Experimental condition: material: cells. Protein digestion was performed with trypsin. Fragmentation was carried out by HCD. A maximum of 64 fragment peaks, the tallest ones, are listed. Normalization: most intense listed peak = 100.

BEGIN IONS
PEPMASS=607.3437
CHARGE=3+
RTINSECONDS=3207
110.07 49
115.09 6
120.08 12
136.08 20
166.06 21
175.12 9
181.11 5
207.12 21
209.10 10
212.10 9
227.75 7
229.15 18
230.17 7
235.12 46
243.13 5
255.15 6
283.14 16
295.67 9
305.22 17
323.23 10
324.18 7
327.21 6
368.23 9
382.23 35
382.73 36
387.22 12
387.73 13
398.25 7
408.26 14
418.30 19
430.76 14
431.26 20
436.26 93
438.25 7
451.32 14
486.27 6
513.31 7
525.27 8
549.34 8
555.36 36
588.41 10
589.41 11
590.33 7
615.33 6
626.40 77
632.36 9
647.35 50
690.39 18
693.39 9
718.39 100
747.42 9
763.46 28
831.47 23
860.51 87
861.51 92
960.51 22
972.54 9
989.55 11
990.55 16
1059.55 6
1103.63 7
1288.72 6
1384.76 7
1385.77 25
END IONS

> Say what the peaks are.
110.07  imm H
181.11  internal HA-CO
207.12  internal PH-CO
209.10  internal HA
212.10  internal PGG
229.15  y2
235.12  internal PH
243.13  internal LE
283.14  internal PGGA
305.22  intact tag
327.21  internal GLR
368.23  y3-NH3
382.23  y7 2+
398.25  internal AGLR
408.26  a1
430.76  y8 2+
436.26  b1
486.27  y9-H2O 2+
525.27  internal PGGALE
555.36  y5
590.33  b3
626.40  y6
632.36  internal PHAGLR
647.35  b4
690.39  a5
718.39  b5
763.46  y7
831.47  b6
860.51  y8
861.51  y8 M+1
960.51  b7
989.55  y9
1384.76  y14

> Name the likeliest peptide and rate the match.
[+304.2071]-MPGGALEPHAGLRPL [very strong]

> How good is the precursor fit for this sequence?
The error is -0.4 ppm relative to the theoretical m/z of 607.3439.

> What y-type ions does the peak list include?
y2, y5, y6, y7, y8, y9 and y14.